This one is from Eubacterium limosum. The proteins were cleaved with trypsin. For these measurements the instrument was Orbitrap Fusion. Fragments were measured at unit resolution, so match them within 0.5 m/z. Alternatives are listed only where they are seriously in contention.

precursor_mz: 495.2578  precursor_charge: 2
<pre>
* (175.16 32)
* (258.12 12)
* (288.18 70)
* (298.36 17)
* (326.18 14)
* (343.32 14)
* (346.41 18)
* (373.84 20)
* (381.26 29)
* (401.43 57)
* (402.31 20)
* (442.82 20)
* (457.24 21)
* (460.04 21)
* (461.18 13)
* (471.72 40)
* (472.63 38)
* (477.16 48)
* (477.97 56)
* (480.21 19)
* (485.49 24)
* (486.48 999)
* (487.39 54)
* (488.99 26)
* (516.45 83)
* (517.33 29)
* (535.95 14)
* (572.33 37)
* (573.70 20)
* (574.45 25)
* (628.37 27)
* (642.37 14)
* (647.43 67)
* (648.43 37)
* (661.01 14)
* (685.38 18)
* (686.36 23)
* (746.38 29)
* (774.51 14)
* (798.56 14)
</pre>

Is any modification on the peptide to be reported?
None.

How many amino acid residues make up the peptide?
Residue count: 8.

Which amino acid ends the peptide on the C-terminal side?
Arginine (R).

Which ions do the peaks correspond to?
175.16	y1
288.18	y2
401.43	y3
402.31	y3 isotope
457.24	b4-NH3
486.48	precursor-H2O++
516.45	y4
517.33	y4 isotope
572.33	b5-NH3
647.43	y5
648.43	y5 isotope
746.38	y6

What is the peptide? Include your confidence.
1. QDVMDLLR [99%]